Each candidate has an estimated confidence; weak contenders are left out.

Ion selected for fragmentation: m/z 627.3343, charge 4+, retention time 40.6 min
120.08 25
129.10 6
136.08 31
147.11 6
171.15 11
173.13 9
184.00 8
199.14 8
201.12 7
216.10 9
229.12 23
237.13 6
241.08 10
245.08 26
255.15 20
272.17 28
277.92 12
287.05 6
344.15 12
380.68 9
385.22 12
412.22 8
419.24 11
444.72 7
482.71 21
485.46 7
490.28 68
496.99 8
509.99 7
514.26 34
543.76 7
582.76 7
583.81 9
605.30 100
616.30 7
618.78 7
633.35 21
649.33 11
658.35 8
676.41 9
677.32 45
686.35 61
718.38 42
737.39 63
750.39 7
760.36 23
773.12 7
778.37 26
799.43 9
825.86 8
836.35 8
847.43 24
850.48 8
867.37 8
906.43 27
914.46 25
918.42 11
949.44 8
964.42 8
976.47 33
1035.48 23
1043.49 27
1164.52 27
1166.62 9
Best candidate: RIEESAIDEVVVTNTIPHEVQK
Conf.: good
Modified residues: none
Calculated mass: 2505.3075 Da
Intensity explained: 22%
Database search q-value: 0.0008
From protein: Phosphoribosyl pyrophosphate synthase-associated protein 2 (PRPSAP2, O60256)
Order not fixed by the main ion series: R1-A6, T13-T15, P17-Q21
Peak identities:
129.10 y1-18
147.11 y1
344.15 int(DEV)
583.81 y10(2+)
633.35 y11(2+)
658.35 a6
686.35 b6
737.39 y6
799.43 b7
850.48 y7
914.46 b8
1043.49 b9
1166.62 y10
Probably mixed in: RLDEYTQEEIDAFPR, charge 3, m/z 627.97; its peaks: y2 272.17, b3 385.22, y3 419.24, y4 490.28, b4 514.26, y5 605.30, y6 718.38, b6 778.37, y7 847.43, b7 906.43, y8 976.47, b8 1035.48, b9 1164.52

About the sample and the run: The sample was taken from Homo sapiens. Sample details: extract: immunoprecipitation of PFN1. The enzyme used for digestion was trypsin. Acquired on Q Exactive with HCD.